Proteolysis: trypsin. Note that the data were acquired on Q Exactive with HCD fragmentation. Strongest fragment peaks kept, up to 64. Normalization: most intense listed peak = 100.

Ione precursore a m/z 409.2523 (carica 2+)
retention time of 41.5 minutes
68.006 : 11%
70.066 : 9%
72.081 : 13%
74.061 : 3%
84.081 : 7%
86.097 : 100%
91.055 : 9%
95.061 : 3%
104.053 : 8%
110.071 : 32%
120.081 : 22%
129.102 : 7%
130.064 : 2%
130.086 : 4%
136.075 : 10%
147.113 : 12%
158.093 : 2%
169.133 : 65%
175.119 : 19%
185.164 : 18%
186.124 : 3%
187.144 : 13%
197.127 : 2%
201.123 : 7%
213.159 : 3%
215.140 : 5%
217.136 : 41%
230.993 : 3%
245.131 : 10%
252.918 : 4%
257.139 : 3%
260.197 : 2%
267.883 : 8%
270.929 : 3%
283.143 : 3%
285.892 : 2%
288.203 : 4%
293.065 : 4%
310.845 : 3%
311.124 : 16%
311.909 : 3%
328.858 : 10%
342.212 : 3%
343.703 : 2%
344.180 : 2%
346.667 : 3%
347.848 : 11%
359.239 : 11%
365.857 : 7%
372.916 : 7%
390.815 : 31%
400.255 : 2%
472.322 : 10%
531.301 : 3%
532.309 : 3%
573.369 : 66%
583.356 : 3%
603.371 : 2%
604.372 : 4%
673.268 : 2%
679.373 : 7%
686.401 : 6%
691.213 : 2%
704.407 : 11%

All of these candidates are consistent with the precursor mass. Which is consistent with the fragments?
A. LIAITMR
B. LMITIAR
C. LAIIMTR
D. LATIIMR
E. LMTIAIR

Result: E, LMTIAIR. Looking at matched b and y ions, we get 2 for A, 5 for B, 2 for C, 2 for D and 7 for E.

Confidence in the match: 99%
Marked peaks:
| m/z | ion |
|---|---|
| 74.061 | Imm-T |
| 86.097 | Imm-L/I |
| 104.053 | Imm-M |
| 158.093 | y1-NH3 |
| 175.119 | y1 |
| 187.144 | int. TI-CO |
| 197.127 | int. TI-H2O |
| 215.140 | int. TI |
| 217.136 | a2 |
| 245.131 | b2 |
| 288.203 | y2 |
| 342.212 | y3-NH3 |
| 343.703 | y6-H2O²⁺ |
| 359.239 | y3 |
| 472.322 | y4 |
| 573.369 | y5 |
| 686.401 | y6-H2O |
| 704.407 | y6 |